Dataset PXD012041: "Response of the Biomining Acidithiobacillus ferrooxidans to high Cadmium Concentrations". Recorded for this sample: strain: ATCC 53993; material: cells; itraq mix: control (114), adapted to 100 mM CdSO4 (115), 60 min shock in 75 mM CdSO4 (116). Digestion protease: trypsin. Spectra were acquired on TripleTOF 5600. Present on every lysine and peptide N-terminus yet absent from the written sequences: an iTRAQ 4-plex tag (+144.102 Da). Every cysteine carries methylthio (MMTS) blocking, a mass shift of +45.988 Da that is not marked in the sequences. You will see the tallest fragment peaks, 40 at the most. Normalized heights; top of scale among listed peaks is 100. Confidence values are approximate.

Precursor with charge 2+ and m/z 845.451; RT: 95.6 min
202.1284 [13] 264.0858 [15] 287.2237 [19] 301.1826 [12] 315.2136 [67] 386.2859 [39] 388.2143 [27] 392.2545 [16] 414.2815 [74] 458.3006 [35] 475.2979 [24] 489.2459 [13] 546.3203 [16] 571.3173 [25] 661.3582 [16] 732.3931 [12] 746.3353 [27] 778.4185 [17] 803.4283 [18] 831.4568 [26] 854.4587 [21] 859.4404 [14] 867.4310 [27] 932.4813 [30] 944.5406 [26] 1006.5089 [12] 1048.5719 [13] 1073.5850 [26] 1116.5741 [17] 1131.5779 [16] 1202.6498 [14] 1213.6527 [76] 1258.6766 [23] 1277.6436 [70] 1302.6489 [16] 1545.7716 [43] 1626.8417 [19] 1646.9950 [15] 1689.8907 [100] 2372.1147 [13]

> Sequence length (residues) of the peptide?
Peptide length = 13 residues.

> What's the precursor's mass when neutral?
A neutral mass of 1688.887 Da follows from (m/z − 1.00728) × 2.

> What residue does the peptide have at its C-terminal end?
It is arginine (R).

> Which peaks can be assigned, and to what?
571.3173 y(5) | 831.4568 y(7) +FI | 944.5406 y(8) +I | 1073.5850 y(9) +E | 489.2459 b(3) +NET | 746.3353 b(5) +QE | 859.4404 b(6) +I | 1006.5089 b(7) +F

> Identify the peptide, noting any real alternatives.
NETQEIFIPVAER - secure

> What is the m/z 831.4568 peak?
Ion: y(7). m/z: 831.4568. Corresponds to the last 7 residues (FIPVAER), charge 1+.

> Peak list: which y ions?
y5, y7, y8 and y9.

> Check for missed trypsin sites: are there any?
Zero missed sites.

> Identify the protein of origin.
Energy-dependent translational throttle protein EttA (ettA, A0A2W1K1M4), residues 306 to 318.